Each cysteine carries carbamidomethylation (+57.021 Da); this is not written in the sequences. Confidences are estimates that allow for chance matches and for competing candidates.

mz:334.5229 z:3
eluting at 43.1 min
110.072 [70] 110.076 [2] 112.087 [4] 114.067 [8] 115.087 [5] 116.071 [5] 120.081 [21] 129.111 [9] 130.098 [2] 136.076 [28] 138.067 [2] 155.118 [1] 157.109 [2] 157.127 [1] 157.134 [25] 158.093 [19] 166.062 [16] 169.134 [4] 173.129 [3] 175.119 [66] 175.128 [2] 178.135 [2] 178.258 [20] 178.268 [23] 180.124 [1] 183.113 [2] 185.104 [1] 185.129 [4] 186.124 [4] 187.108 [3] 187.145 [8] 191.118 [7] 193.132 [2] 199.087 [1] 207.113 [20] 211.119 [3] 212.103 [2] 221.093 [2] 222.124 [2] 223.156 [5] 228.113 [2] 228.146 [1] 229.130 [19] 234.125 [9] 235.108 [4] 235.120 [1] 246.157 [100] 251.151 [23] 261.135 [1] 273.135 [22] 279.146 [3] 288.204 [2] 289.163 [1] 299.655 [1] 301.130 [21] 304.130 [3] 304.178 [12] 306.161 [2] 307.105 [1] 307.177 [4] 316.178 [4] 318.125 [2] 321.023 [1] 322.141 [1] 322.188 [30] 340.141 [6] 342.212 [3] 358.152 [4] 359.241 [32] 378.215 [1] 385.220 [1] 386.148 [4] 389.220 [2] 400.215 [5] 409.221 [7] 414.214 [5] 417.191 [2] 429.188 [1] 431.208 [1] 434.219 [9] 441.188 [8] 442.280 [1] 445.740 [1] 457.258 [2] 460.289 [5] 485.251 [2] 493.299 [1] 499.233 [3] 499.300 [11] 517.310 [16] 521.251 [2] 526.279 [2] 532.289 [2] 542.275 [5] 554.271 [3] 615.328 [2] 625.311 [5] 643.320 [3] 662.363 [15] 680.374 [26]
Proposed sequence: AIHYGTIAR - 99%
Theoretical neutral mass: 1000.5454 Da
Intensity explained: 70%
Assignments:
m/z 110.072: imm. H
m/z 112.087: imm. R-NH3
m/z 136.076: imm. Y
m/z 157.109: y1-H2O
m/z 157.134: a2
m/z 158.093: y1-NH3
m/z 175.119: y1
m/z 180.124: y3^2
m/z 185.129: b2
m/z 221.093: int. YG
m/z 223.156: int. IH-CO
m/z 228.146: y2-H2O
m/z 229.130: y2-NH3
m/z 234.125: b4-H2O^2
m/z 246.157: y2
m/z 251.151: int. IH
m/z 273.135: int. HY-CO
m/z 301.130: int. HY
m/z 304.130: int. YGT-H2O
m/z 304.178: b3-H2O
m/z 322.141: int. YGT
m/z 322.188: b3
m/z 342.212: y3-NH3
m/z 358.152: int. HYG
m/z 359.241: y3
m/z 400.215: y7-H2O^2
m/z 409.221: y7^2
m/z 414.214: int. IHY
m/z 442.280: y4-H2O
m/z 457.258: a4
m/z 460.289: y4
m/z 485.251: b4
m/z 499.300: y5-H2O
m/z 517.310: y5
m/z 542.275: b5
m/z 615.328: a6
m/z 625.311: b6-H2O
m/z 643.320: b6
m/z 662.363: y6-H2O
m/z 680.374: y6

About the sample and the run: Sample species: Rhizobium etli CFN 42. Recorded for this sample: strain: CFN42; material: free-living cells; setting: free-living culture; time: 6 h growth; medium: minimal medium with ammonium chloride and succinate. Protein cleavage by trypsin. The spectra come from LTQ, and fragmentation was by HCD.